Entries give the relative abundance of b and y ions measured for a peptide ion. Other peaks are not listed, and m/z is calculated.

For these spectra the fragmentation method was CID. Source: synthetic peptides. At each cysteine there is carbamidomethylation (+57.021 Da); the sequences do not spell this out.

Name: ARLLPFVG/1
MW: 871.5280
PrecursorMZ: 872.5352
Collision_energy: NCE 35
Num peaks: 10
322.176 20 y3
341.230 120 b3
419.229 619 y4
454.314 390 b4
532.313 80 y5
551.366 40 b5
645.397 30 y6
698.435 430 b6
797.503 999 b7
801.498 80 y7

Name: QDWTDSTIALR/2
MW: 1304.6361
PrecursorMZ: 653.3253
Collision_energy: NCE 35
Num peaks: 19
244.093 10 b2
288.203 280 y2
359.240 999 y3
430.172 10 b3
438.743 30 y8++
472.324 380 y4
531.220 509 b4
573.372 460 y5
589.296 20 y10++
646.247 50 b5
660.404 609 y6
733.279 60 b6
775.431 160 y7
834.326 40 b7
876.479 150 y8
947.411 180 b8
1018.448 80 b9
1062.558 50 y9
1131.532 150 b10

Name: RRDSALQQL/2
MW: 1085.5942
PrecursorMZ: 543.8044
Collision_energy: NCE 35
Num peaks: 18
258.138 77 b4++
260.160 154 y2
293.656 46 b5++
313.210 261 b2
350.198 169 b6++
388.219 92 y3
414.228 999 b7++
428.236 415 b3
478.257 753 b8++
501.303 77 y4
515.268 92 b4
572.340 15 y5
586.306 61 b5
659.372 200 y6
699.390 108 b6
774.399 31 y7
827.448 77 b7
930.500 46 y8